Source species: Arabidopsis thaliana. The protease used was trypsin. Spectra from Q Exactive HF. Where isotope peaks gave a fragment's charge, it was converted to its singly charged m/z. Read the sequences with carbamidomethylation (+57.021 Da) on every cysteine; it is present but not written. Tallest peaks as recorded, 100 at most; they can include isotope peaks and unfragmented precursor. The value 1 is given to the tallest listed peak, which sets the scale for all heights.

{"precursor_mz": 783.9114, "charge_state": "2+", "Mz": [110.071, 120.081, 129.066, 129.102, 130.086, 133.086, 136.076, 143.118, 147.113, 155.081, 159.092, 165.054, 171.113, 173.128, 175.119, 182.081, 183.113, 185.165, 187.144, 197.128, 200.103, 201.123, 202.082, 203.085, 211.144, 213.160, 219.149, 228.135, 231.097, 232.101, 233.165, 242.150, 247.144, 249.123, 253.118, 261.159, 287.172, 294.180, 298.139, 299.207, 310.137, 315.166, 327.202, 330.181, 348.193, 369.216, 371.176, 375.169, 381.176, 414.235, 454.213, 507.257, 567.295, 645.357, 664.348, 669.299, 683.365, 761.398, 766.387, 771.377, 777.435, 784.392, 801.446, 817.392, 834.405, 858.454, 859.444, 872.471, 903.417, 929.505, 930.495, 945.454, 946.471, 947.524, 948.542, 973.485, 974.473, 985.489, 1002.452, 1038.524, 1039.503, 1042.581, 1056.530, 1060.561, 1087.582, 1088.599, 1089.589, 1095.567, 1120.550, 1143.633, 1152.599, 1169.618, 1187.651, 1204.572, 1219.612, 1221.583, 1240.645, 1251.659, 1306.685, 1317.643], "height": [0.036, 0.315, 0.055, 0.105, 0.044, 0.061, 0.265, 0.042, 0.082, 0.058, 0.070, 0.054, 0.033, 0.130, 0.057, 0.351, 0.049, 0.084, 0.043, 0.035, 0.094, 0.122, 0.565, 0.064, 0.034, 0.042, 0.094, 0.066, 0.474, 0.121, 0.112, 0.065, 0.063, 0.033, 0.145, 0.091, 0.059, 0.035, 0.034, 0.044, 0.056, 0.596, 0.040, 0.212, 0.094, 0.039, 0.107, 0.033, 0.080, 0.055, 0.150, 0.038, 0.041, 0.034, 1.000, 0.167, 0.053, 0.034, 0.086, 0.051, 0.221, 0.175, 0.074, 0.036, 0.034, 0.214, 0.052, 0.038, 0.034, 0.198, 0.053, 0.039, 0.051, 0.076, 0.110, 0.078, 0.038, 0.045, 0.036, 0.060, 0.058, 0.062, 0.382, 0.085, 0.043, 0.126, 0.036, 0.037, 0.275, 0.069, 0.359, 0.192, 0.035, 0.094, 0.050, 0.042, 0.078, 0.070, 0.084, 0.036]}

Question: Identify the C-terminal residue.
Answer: Lysine, written K.

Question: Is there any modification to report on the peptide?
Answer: No, none to report.

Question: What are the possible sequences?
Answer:
#1 VTFVFDPESDLVAK, 0.99

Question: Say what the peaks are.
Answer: 120.081 [imm(F)], 1120.550 [y10], 858.454 [y8], 330.181 [b3-H2O], 173.128 [a2], 201.123 [b2], 129.102 [y1-H2O], 348.193 [b3], 147.113 [y1], 973.485 [y9], 1219.612 [y11], 183.113 [b2-H2O], 130.086 [y1-NH3], 299.207 [y3-H2O], 761.398 [y7]

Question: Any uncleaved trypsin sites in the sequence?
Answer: Count: 0.

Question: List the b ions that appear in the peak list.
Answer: b2 and b3.